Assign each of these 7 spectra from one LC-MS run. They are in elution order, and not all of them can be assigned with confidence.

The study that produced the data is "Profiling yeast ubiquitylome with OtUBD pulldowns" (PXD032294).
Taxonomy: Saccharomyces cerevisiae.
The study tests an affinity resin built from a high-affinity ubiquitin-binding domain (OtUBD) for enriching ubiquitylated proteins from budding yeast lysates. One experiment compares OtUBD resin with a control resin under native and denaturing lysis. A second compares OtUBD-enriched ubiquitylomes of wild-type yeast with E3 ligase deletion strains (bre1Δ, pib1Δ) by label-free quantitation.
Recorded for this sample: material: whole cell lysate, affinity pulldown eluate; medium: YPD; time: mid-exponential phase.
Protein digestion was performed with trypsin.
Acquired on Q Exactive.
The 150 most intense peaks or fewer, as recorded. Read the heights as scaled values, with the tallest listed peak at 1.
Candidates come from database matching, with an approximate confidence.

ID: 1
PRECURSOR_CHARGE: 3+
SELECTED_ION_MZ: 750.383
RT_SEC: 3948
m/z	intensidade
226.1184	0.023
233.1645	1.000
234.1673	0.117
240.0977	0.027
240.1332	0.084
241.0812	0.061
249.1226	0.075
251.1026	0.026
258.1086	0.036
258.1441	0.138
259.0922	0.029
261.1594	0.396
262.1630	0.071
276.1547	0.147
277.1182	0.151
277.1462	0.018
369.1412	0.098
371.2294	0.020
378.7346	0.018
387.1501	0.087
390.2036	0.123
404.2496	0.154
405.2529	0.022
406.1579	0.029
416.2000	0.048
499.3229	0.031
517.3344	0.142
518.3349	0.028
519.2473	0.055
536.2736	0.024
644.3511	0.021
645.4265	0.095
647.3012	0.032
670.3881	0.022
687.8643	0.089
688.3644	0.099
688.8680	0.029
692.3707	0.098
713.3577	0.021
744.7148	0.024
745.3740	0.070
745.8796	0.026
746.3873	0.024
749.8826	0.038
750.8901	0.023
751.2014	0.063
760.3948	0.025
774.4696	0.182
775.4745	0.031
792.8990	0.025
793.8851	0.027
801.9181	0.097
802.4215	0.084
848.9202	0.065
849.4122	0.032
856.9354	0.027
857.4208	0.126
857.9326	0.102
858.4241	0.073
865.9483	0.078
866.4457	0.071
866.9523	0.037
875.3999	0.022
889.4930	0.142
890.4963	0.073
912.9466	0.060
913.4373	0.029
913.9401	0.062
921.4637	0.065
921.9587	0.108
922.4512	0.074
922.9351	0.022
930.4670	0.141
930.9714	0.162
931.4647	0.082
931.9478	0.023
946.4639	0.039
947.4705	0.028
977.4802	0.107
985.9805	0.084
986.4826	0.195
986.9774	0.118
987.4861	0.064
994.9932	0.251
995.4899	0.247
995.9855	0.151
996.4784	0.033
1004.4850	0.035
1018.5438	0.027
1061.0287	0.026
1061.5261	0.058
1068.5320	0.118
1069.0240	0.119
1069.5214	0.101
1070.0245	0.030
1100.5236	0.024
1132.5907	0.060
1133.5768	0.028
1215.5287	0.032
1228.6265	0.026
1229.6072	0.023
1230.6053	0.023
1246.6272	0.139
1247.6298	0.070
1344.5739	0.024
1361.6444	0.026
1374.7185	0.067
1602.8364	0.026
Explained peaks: no ion series assigned
Best match: no reliable match

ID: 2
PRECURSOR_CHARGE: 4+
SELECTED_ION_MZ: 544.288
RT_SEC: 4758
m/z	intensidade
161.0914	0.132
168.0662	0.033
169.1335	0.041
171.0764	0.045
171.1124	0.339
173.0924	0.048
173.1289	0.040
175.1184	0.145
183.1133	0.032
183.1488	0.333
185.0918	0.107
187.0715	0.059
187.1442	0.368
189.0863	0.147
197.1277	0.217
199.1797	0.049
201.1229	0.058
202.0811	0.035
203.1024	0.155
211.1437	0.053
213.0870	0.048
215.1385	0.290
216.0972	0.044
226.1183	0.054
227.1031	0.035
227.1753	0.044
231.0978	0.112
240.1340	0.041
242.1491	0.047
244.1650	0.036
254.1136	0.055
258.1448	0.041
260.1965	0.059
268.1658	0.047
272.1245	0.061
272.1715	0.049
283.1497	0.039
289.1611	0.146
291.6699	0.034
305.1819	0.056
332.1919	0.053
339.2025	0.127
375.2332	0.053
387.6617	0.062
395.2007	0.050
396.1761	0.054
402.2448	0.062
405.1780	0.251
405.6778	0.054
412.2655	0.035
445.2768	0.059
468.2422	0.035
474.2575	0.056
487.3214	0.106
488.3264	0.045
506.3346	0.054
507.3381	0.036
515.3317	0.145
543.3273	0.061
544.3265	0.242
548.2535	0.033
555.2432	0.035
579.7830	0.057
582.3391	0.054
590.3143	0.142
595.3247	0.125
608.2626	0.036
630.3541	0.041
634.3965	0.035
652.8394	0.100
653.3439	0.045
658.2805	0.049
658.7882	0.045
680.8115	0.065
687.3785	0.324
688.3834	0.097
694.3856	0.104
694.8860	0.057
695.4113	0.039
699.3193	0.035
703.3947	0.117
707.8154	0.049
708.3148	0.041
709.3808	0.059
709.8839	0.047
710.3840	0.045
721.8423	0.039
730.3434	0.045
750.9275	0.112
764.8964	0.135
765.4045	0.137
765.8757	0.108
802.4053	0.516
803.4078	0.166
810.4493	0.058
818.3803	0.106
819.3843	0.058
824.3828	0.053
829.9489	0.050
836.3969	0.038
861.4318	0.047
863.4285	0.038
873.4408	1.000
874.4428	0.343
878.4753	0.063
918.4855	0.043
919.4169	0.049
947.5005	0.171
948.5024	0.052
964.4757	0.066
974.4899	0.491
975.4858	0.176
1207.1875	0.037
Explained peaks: 947.5005 (y8), 189.0863 (b2), 765.4045 (y13-NH3(2+) M+1), 764.8964 (y13-NH3(2+)), 161.0914 (a2), 595.3247 (y10(2+)), 652.8394 (y11(2+)), 878.4753 (y15(2+)), 272.1245 (b3-H2O), 445.2768 (y4), 709.3808 (y12(2+)), 810.4493 (y7), 474.2575 (y8(2+)), 582.3391 (y5), 332.1919 (y3), 948.5024 (y8 M+1), 829.9489 (y14(2+)), 709.8839 (y12(2+) M+1), 171.0764 (b2-H2O), 653.3439 (y11(2+) M+1), 710.3840 (y12(2+) M+2), 258.1448 (y2-NH3), 695.4113 (y6), 291.6699 (y5(2+))
Best match: STTEPIQLN[+0.9840]NKHDLHLGQK
P(correct): 95%

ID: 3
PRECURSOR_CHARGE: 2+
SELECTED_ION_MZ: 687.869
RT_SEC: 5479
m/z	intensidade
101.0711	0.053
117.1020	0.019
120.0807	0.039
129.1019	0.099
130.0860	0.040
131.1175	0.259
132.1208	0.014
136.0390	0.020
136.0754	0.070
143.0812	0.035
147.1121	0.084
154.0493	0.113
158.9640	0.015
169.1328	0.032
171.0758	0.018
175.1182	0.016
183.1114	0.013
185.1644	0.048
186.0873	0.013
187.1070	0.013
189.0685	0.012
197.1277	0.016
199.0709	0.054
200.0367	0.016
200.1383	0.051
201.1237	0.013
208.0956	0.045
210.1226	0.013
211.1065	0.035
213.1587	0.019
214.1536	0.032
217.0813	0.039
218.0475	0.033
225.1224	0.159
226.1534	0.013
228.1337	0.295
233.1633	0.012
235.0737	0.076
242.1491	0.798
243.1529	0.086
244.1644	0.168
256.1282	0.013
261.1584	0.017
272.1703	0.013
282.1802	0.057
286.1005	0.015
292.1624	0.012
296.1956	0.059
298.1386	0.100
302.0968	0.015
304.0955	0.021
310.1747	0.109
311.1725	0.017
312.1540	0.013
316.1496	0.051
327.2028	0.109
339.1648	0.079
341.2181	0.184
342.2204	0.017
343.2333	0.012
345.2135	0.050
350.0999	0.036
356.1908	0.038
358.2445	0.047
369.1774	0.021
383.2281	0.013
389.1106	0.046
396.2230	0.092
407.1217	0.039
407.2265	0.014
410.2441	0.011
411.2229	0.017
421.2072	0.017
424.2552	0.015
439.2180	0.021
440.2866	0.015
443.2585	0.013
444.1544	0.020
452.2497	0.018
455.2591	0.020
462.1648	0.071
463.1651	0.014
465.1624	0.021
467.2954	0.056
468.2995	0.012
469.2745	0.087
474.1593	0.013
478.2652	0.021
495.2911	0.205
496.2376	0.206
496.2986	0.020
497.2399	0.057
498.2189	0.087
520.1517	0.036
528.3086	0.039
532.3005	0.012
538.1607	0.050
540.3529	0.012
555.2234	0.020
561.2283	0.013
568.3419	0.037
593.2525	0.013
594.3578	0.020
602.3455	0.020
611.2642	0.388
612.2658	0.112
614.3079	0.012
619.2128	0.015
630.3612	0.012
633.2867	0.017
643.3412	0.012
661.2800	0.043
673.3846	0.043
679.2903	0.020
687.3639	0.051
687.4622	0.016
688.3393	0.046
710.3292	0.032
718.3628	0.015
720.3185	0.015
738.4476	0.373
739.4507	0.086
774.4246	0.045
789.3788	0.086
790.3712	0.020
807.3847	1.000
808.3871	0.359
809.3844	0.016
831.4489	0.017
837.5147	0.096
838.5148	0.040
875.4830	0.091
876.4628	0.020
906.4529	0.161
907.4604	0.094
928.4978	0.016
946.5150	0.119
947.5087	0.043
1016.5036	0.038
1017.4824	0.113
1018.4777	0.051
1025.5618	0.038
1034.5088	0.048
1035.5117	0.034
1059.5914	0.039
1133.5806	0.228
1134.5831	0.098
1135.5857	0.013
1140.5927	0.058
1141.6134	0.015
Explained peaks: 807.3847 (y7), 242.1491 (b2), 611.2642 (y5), 808.3871 (y7 M+1), 228.1337 (int QV), 1133.5806 (y10), 496.2376 (y4), 341.2181 (b3), 906.4529 (y8), 225.1224 (b2-NH3), 1017.4824 (y9-NH3), 612.2658 (y5 M+1), 310.1747 (y2), 327.2028 (int VQV), 129.1019 (y1-H2O), 1134.5831 (y10 M+1), 907.4604 (y8 M+1), 469.2745 (b4), 498.2189 (int PVN[+0.9840]GE), 789.3788 (y7-H2O), 243.1529 (b2 M+1), 147.1121 (y1), 136.0754 (Imm-Y), 296.1956 (int VPV), 497.2399 (y4 M+1), 101.0711 (Imm-Q), 200.1383 (int QV-CO), 1018.4777 (y9-NH3 M+1), 1034.5088 (y9), 661.2800 (int PVN[+0.9840]GEY), 130.0860 (y1-NH3), 356.1908 (int QVQ), 1016.5036 (y9-H2O), 568.3419 (b5), 1035.5117 (y9 M+1), 169.1328 (int VP-CO), 710.3292 (y6), 214.1536 (a2), 439.2180 (y3), 465.1624 (int N[+0.9840]GEY), 369.1774 (int PVN[+0.9840]G), 455.2591 (int QVQV), 452.2497 (b4-NH3), 411.2229 (int VPVN[+0.9840]), 421.2072 (y3-H2O), 342.2204 (b3 M+1), 197.1277 (int VP), 809.3844 (y7 M+2), 302.0968 (int N[+0.9840]GE), 424.2552 (int VQVP), 593.2525 (y5-H2O), 1135.5857 (y10 M+2), 312.1540 (int PVN[+0.9840]), 292.1624 (y2-H2O)
Best match: LQVQVPVN[+0.9840]GEYK
P(correct): 99%

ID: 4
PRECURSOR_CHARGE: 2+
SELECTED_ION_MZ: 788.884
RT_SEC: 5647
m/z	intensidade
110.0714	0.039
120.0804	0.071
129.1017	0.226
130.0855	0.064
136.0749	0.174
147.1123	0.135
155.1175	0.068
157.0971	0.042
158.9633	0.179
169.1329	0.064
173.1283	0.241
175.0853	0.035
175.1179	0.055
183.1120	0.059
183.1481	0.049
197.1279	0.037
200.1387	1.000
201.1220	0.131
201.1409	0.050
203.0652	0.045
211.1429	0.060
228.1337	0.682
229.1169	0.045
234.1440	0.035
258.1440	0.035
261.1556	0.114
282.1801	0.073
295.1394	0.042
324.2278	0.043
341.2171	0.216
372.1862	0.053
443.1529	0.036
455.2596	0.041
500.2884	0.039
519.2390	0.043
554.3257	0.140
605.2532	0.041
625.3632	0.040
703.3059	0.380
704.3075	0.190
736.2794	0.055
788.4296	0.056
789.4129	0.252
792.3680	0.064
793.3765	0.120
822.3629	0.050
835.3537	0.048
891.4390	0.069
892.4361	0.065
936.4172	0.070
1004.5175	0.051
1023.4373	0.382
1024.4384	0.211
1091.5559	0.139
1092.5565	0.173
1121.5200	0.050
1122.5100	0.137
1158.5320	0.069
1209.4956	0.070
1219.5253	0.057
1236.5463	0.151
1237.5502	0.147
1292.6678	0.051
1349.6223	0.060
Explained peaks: 200.1387 (a2), 228.1337 (b2), 1023.4373 (y9), 703.3059 (y5-H2O), 129.1017 (y1-H2O), 341.2171 (b3), 1024.4384 (y9 M+1), 704.3075 (y5-H2O M+1), 1236.5463 (y11), 1237.5502 (y11 M+1), 554.3257 (b5), 1122.5100 (y10), 147.1123 (y1), 261.1556 (y2), 130.0855 (y1-NH3), 1349.6223 (y12), 1219.5253 (y11-NH3), 372.1862 (y3-H2O), 822.3629 (y6), 201.1409 (a2 M+1), 519.2390 (y4), 455.2596 (b4)
Best match: NILNVSGGTW[+15.9949]EENK
P(correct): 75%

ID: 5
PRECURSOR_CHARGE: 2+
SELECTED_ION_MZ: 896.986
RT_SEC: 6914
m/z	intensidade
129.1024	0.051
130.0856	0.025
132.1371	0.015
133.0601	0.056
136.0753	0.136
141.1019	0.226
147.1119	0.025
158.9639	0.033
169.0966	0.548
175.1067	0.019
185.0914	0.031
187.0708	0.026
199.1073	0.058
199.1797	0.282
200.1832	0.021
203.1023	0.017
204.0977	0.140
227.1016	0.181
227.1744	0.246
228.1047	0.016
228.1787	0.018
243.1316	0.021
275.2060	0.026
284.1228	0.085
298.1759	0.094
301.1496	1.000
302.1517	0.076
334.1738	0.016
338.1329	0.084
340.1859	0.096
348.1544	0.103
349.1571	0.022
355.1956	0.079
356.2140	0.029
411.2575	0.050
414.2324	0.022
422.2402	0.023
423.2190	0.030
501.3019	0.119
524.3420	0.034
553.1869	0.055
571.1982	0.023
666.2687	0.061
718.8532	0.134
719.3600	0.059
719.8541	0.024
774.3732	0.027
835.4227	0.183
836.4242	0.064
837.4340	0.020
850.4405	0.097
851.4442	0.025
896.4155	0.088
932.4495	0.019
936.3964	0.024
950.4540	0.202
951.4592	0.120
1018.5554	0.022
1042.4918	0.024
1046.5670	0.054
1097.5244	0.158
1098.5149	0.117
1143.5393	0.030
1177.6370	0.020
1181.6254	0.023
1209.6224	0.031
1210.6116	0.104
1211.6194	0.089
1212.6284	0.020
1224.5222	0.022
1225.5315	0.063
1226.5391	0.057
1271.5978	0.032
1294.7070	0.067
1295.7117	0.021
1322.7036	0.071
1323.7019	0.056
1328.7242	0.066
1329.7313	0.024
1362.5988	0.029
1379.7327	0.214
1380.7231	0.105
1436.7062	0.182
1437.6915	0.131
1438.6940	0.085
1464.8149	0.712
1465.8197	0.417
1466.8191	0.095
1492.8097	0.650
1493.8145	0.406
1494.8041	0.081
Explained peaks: 301.1496 (y3), 1464.8149 (a13), 1492.8097 (b13), 1465.8197 (a13 M+1), 1493.8145 (b13 M+1), 1379.7327 (b12), 204.0977 (y2), 136.0753 (Imm-Y), 348.1544 (b3-H2O), 850.4405 (b7), 1466.8191 (a13 M+2), 284.1228 (y3-NH3), 302.1517 (y3 M+1), 1322.7036 (b11), 1294.7070 (a11), 1328.7242 (y12), 1323.7019 (b11 M+1), 133.0601 (y1), 1046.5670 (b9), 185.0914 (b2-H2O), 1209.6224 (b10), 187.0708 (y2-NH3), 851.4442 (b7 M+1), 1329.7313 (y12 M+1), 1181.6254 (a10), 414.2324 (y4), 349.1571 (b3-H2O M+1), 1295.7117 (a11 M+1), 175.1067 (a2), 203.1023 (b2), 334.1738 (int YLG)
Best match: TTYVTQRPVYLGLPAN
P(correct): 99%

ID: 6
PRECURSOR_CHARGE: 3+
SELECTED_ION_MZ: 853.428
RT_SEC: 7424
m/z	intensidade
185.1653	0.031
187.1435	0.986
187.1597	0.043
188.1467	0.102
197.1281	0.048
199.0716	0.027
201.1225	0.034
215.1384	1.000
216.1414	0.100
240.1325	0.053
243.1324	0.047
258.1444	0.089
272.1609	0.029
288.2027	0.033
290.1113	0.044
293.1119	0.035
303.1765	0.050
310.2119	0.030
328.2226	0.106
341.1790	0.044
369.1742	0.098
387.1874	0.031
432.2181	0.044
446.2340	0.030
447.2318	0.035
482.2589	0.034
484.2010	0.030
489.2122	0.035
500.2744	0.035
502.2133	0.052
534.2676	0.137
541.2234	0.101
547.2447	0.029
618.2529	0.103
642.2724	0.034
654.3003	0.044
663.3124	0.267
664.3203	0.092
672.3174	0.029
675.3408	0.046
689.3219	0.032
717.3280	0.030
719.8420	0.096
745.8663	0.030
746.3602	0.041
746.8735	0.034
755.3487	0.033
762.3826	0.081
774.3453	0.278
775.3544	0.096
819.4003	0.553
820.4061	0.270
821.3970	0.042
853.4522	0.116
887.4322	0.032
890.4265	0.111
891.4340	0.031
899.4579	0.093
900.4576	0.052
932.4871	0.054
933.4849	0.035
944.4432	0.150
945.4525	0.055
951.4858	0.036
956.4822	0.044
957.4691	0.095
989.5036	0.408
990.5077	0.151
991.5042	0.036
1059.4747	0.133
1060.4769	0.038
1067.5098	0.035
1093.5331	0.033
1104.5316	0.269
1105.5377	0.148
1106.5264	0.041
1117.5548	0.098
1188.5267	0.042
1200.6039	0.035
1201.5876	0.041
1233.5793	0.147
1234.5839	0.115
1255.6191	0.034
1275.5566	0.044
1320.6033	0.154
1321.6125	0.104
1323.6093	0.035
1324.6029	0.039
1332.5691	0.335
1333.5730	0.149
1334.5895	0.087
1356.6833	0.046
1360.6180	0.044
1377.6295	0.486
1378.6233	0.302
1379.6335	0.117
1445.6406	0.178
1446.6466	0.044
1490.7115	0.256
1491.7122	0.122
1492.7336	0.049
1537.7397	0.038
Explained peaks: 215.1384 (a2), 216.1414 (a2 M+1), 303.1765 (y2), 243.1324 (b2), 675.3408 (y5), 432.2181 (y3), 1324.6029 (y10), 951.4858 (y7), 500.2744 (b4), 482.2589 (b4-H2O), 1093.5331 (y17(2+)), 547.2447 (y4)
Best match: LEKEYELLTLQ[+0.9840]EDYIKDEQR picked at isotope +2
P(correct): 50%
Could also be: LEKEYELLTLQEDYIKDEQR picked at isotope +3, 30%
Either deamidation, or the instrument picked a heavier isotope.

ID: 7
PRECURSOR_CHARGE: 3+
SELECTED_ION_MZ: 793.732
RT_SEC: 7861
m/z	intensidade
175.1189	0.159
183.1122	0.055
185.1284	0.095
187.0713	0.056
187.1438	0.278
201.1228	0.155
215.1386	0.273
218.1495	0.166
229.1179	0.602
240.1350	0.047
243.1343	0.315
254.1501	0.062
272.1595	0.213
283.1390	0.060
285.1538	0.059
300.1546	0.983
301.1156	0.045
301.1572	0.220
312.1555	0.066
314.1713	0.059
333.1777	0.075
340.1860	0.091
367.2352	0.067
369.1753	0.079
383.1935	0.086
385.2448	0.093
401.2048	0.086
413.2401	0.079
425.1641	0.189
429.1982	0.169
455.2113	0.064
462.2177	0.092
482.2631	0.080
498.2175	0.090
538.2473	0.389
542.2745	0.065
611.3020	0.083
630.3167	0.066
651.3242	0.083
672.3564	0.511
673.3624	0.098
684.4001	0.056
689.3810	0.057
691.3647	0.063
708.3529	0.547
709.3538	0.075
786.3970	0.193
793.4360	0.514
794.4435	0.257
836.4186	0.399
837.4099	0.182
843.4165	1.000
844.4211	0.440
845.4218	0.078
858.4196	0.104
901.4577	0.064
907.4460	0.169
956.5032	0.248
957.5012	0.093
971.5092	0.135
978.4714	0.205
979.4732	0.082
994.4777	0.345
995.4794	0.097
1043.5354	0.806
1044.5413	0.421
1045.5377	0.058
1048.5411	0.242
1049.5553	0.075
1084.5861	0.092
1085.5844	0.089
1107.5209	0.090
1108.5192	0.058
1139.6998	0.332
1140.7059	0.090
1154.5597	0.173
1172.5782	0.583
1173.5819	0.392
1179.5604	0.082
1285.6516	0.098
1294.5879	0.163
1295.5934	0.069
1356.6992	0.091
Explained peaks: 708.3529 (y6), 836.4186 (y7), 538.2473 (y4), 994.4777 (y9), 272.1595 (b3), 425.1641 (y3), 907.4460 (y8), 1294.5879 (y12), 175.1189 (y1), 971.5092 (b9), 858.4196 (b8), 995.4794 (y9 M+1), 385.2448 (int GIIT), 1084.5861 (b10), 1085.5844 (b10 M+1), 383.1935 (b4-H2O), 401.2048 (b4), 651.3242 (y5), 1179.5604 (y11), 709.3538 (y6 M+1), 1295.5934 (y12 M+1), 254.1501 (b3-H2O), 314.1713 (int ALE), 301.1156 (int N[+0.9840]GQ)
Best match: SALEAEKELLN[+0.9840]GQSAQGIITC[+45.9877]R picked at isotope +1
P(correct): 90%